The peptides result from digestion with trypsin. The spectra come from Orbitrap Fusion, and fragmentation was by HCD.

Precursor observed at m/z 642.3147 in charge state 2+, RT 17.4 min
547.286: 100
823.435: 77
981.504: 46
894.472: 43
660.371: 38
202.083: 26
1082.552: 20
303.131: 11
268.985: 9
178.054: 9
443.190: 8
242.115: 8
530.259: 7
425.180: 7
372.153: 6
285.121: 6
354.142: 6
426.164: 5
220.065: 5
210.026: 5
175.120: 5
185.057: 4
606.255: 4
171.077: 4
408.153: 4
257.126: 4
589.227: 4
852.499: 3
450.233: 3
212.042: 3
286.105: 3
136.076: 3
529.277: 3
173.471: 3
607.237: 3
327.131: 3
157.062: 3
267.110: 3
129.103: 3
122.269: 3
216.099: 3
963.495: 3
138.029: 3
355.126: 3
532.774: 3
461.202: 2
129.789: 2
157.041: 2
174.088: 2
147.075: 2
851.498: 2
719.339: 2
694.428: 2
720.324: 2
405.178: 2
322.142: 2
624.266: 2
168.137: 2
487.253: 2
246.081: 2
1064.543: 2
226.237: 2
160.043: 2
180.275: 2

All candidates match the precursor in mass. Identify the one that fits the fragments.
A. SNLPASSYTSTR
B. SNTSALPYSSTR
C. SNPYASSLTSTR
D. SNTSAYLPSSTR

Final answer: D, SNTSAYLPSSTR. Matched b and y fragment ions: 3 for A, 9 for B, 3 for C and 12 for D.

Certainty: almost certain
Assignments: 136.076 [immonium Y], 174.088 [a2], 175.120 [y1], 185.057 [b2-17], 202.083 [b2], 216.099 [int. NT], 285.121 [b3-18], 286.105 [b3-17], 303.131 [b3], 322.142 [int. SAY], 372.153 [b4-18], 443.190 [b5-18], 450.233 [y4], 461.202 [b5], 529.277 [y5-18], 530.259 [y5-17], 532.774 [y10-18^2], 547.286 [y5], 606.255 [b6-18], 607.237 [b6-17], 624.266 [b6], 660.371 [y6], 719.339 [b7-18], 720.324 [b7-17], 823.435 [y7], 894.472 [y8], 963.495 [y9-18], 981.504 [y9], 1064.543 [y10-18], 1082.552 [y10]